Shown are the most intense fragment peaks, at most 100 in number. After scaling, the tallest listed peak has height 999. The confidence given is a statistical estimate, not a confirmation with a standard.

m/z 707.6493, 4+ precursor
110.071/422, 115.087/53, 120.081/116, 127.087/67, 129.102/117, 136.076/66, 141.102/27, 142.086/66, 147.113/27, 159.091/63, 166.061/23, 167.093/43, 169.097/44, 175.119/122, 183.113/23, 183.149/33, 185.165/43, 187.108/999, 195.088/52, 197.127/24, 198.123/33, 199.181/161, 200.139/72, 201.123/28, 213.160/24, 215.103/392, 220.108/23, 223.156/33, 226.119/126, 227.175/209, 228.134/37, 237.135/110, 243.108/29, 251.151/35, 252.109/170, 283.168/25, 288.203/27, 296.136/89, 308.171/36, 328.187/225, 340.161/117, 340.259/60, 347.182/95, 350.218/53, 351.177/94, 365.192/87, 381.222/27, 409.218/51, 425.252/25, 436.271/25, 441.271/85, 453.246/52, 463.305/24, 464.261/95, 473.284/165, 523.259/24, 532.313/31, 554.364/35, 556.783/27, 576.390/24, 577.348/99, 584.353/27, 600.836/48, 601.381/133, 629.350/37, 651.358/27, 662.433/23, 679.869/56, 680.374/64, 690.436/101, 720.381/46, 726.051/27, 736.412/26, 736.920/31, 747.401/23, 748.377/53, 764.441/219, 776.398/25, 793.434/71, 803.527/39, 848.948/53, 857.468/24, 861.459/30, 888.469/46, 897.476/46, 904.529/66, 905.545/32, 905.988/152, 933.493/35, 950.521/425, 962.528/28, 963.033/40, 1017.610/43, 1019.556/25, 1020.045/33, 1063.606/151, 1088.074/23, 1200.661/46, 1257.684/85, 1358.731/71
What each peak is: 110.071: imm. H; 136.076: imm. Y; 159.091: imm. W; 167.093: internal GH-CO; 175.119: y_1; 185.165: internal VL-CO; 187.108: a_2; 195.088: internal GH; 198.123: internal PQ-CO; 199.181: internal LL-CO; 200.139: internal NL-CO; 213.160: internal VL; 215.103: b_2; 223.156: internal HI-CO; 226.119: internal PQ; 227.175: internal LL; 228.134: internal NL; 237.135: internal VH; 243.108: internal QN; 251.151: internal HI; 252.109: internal HN; 288.203: y_2; 296.136: internal TGH; 308.171: internal GHI; 328.187: b_3; 340.161: internal PQN; 340.259: internal LLL; 350.218: internal LVH; 351.177: internal VHN; 365.192: internal HNL; 409.218: internal LTGH; 441.271: b_4; 453.246: internal NLPQ; 463.305: internal LLVH; 464.261: internal LVHN; 473.284: y_4; 584.353: y_5-NH3; 600.836: y_9 2+; 601.381: y_5; 629.350: y_10 2+; 679.869: y_11 2+; 680.374: y_11 2+ isotope; 736.412: y_12 2+; 736.920: y_12 2+ isotope; 764.441: y_6; 793.434: y_13 2+; 848.948: y_14-NH3 2+; 857.468: y_14 2+; 897.476: y_15-NH3 2+; 904.529: b_8; 905.988: y_15 2+; 933.493: y_7-NH3; 950.521: y_7; 962.528: y_16 2+; 963.033: y_16 2+ isotope; 1017.610: b_9; 1019.556: y_17 2+; 1063.606: y_8; 1088.074: y_18 2+; 1200.661: y_9; 1257.684: y_10; 1358.731: y_11
Suggested sequence: DVLLLVHNLPQNLTGHIWYKGQIR
Match confidence: firm
Next best: -
Formula: C131H207N37O33
Monoisotopic mass: 2826.5657 Da
Backbone bonds with an ion: 20 of 23
Stretches of unproven order: D1-V2, L5-V6, G21-Q22

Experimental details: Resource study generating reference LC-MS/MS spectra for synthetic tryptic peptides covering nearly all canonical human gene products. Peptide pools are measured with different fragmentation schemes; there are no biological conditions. The sample: run type: standard. Fragmentation | HCD. Origin: chemical peptide synthesis.